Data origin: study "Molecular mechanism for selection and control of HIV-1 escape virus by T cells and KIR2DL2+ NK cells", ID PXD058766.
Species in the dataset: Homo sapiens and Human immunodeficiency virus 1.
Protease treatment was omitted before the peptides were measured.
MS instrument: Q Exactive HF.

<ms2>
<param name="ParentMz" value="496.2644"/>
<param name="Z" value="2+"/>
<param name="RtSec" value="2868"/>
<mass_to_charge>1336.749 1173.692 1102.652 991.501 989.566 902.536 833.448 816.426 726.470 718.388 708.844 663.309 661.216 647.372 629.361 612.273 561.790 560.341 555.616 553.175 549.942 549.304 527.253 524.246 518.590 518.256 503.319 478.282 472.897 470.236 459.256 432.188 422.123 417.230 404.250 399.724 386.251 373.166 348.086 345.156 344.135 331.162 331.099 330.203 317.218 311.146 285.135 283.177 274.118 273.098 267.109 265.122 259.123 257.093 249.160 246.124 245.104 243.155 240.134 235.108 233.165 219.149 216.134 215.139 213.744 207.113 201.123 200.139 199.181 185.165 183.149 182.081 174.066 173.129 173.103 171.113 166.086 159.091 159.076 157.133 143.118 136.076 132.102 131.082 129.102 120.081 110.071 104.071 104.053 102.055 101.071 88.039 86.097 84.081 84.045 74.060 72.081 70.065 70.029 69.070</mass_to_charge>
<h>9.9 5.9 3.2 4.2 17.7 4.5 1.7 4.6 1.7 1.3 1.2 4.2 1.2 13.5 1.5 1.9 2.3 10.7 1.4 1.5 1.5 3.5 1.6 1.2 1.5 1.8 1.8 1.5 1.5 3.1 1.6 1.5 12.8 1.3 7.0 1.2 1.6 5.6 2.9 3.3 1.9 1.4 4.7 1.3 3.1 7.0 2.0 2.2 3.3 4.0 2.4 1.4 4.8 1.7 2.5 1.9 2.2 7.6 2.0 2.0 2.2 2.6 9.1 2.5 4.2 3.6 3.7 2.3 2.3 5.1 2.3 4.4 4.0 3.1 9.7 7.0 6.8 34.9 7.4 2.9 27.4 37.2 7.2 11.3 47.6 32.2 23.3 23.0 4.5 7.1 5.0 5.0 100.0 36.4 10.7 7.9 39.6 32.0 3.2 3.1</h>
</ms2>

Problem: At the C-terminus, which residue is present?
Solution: The residue is leucine or isoleucine (L/I).

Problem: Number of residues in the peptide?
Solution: Its length is 10 residues.

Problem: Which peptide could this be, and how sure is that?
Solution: SAWSGVSKGL
How sure: 99%

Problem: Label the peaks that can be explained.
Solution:
86.097 imm(L/I)
72.081 imm(V)
84.081 imm(K-17)
159.091 imm(W)
647.372 y7
131.082 a2
560.341 y6
243.155 y5-18^2+
159.076 b2
132.102 y1
404.250 y4
171.113 y2-18
816.426 y8-17
345.156 b3
317.218 y3
503.319 y5
833.448 y8
432.188 b4
629.361 y7-18
331.162 int. SGVS
417.230 y8^2+

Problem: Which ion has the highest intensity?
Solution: Peak at m/z 86.097, assigned imm(L/I): the immonium ion of leucine or isoleucine.

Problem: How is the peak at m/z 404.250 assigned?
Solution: At m/z 404.250 the ion is y4, which denotes the last 4 residues (SKGL), charge 1+.